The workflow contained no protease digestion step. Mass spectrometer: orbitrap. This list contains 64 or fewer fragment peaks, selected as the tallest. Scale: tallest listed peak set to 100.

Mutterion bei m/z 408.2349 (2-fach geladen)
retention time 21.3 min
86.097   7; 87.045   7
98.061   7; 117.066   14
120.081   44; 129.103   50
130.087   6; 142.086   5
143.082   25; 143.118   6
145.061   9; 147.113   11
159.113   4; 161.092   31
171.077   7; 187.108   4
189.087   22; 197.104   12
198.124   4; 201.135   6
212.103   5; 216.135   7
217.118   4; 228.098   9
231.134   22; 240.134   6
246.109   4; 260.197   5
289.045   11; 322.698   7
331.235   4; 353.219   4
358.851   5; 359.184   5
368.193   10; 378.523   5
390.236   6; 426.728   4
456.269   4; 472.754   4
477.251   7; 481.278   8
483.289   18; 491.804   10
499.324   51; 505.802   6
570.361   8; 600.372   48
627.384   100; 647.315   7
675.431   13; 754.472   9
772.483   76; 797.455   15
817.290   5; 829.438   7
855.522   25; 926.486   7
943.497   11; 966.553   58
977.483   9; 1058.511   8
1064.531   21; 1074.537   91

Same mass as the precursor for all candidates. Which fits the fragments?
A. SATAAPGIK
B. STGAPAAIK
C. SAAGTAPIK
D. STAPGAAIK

Candidate B. The number of matched b and y ions is 2 for A, 8 for B, 2 for C and 5 for D.

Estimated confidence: near certain, 99%
Identified fragments:
mz,ion
147.11,y1
260.20,y2
331.24,y3
499.32,y5
570.36,y6
627.38,y7
189.09,b2
246.11,b3
129.10,y1-18
130.09,y1-17
171.08,b2-18
228.10,b3-18
161.09,a2
240.13,int. APA
353.22,int. PAAI
86.10,immonium L/I